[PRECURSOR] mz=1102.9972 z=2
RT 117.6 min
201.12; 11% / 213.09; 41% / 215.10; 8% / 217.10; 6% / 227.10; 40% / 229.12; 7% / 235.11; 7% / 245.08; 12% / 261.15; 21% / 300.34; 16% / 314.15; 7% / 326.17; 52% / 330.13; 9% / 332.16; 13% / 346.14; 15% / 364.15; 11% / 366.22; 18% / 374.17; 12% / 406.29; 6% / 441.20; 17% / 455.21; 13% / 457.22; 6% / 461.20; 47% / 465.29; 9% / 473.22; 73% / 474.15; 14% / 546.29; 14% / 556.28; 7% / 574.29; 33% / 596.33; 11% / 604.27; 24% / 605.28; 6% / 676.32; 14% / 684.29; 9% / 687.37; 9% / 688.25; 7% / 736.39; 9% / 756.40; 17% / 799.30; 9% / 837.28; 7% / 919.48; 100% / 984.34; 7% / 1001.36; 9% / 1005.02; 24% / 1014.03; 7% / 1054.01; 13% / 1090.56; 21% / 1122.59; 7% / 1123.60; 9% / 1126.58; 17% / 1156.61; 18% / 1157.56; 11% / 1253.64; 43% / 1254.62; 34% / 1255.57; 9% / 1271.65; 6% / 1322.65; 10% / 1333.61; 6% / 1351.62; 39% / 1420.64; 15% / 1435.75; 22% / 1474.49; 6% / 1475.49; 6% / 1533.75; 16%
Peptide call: SPFEIIS(ph)PPAS(ph)PPEMVGQR(+6)
Posterior probability: 0.99
Mods: phosphorylation on S7, phosphorylation on S11 and a heavy SILAC label on R19 | Chemical formula: C85[13C]6H145N23O34P2S | Theoretical neutral mass: 2203.9722 Da | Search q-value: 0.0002 | Species: Homo sapiens | Measured neutral mass: 2203.980 Da | Residues whose order the peaks leave open: S1-F3, P8-S11, P12-E14, G17-R19
Fragment ions: y8 = 919.48, b4 = 461.20, y12-H3PO4 = 1253.64, y12 = 1351.62, b5 = 574.29, y3 = 366.22, b7-H3PO4 = 756.40, y14-H3PO4 = 1533.75, y13-H3PO4 = 1420.64, a5 = 546.29, y12++ = 676.32, b3 = 332.16, p-H3PO4++ = 1054.01, int(PFE) = 374.17, y5 = 596.33, b6 = 687.37, y4 = 465.29, b5-H2O = 556.28, b3-H2O = 314.15, int(PEMV) = 457.22, y12-H2O = 1333.61

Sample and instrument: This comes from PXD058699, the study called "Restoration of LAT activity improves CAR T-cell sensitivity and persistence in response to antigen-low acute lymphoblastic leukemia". Sample source (organism): Homo sapiens. The sample: strain: Jurkat (CD22BBz CAR clone) co-incubated with NALM6; material: cells; time: 15 min co-incubation; extract: phosphopeptides (TiO2 and Fe-NTA enrichment); fraction: high pH fraction 11. The digest was prepared with trypsin. Mass spectrometer Q Exactive HF-X, fragmentation HCD.